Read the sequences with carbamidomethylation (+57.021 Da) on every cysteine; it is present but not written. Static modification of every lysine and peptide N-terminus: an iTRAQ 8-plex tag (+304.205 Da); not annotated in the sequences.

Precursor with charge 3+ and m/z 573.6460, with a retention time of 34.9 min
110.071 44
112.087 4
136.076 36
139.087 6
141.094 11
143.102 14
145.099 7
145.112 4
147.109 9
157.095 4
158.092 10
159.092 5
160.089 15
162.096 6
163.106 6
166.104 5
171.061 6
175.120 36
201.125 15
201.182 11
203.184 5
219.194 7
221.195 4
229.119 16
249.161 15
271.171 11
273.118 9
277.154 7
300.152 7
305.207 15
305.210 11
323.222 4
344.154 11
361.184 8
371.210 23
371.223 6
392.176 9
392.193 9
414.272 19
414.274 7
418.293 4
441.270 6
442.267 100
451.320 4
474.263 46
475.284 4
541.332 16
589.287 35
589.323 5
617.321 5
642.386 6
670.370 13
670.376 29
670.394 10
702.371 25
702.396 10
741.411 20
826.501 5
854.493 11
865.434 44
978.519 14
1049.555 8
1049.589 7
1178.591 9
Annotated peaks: 110.071 imm. H, 112.087 imm. R-17, 136.076 imm. Y, 158.092 y1-17, 175.120 y1, 229.119 y4-17^2+, 271.171 b2^2+, 273.118 y2-17, 277.154 internal IY, 300.152 internal VEA, 305.210 cleaved tag, 344.154 y3-17, 361.184 y3, 371.210 b4^2+, 392.176 internal YID, 414.274 a1, 442.267 b1, 474.263 y4, 541.332 b2, 589.287 y5, 642.386 a3, 670.376 b3, 702.371 y6, 741.411 b4, 826.501 a5, 854.493 b5, 865.434 y7, 978.519 y8, 1049.555 y9, 1178.591 y10
Sequences that fit:
1) HVEAIYIDIADR: 0.99
Monoisotopic mass: 1717.9306 Da | Matched intensity: 69% | Cleavages seen: 10 of 11 | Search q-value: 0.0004 | Source protein: Phosphatidylinositol transfer protein alpha isoform (Pitpna, P53810) | Protein positions: 136-147 | Protein's organism: Mus musculus | Precursor neutral mass: 1717.916 Da | Residues the ladder does not order: A10-D11

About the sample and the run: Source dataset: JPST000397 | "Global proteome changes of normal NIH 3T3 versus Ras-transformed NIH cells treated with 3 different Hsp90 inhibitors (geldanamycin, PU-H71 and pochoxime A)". Organism: Mus musculus. Sample details: material: cultured fibroblast cells; time: 24 h treatment; medium: DMEM with 10% fetal bovine serum; mixed in run: normal NIH-3T3 and Ras-transformed NIH-3T3 cells treated with vehicle (DMSO), geldanamycin, PU-H71 or pochoxime A. Digestion was done with trypsin. Note that the instrument was TripleTOF 5600.